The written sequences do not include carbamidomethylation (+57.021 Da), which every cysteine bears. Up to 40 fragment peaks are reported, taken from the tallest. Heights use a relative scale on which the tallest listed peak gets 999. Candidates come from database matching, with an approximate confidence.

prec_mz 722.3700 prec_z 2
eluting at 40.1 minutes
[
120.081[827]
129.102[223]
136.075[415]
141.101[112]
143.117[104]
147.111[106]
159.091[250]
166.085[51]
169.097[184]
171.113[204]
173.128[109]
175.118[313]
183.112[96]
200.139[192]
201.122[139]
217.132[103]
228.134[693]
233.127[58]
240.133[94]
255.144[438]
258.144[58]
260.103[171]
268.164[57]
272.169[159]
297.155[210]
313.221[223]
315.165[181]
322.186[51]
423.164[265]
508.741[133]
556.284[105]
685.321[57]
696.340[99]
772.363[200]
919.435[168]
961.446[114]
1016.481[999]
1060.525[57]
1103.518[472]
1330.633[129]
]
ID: IGGLSPFSEYAFR
ID confidence: 0.99
Molecular formula: C68H98N16O19
Theoretical neutral mass: 1442.7194 Da
Error: +4.2 ppm
Source protein: Receptor-type tyrosine-protein phosphatase F (PTPRF, P10586)
Location: 376-388
Organism: Homo sapiens
Observed mass: 1442.725 Da
Stretches of unproven order: Y10-A11
Peaks accounted for: [(120.081, "immonium F"), (136.075, "immonium Y"), (143.117, "a2"), (171.113, "b2"), (173.128, "internal LS-CO"), (175.118, "y1"), (183.112, "internal LS-H2O"), (200.139, "a3"), (201.122, "internal LS"), (228.134, "b3"), (240.133, "internal GLS-H2O"), (258.144, "internal GLS"), (315.165, "internal GGLS"), (322.186, "y2"), (508.741, "y8²⁺"), (556.284, "y4"), (685.321, "y5"), (772.363, "y6"), (919.435, "y7"), (1016.481, "y8"), (1103.518, "y9"), (1330.633, "y12")]

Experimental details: Sample organism: Homo sapiens. Recorded for this sample: material: urine; clinical group: healthy; extract: protein fraction (ultrafiltration retentate, digested); fraction: fraction 3-5; method: LC-MS/MS, Q Exactive. Tandem mass spectra were obtained by HCD.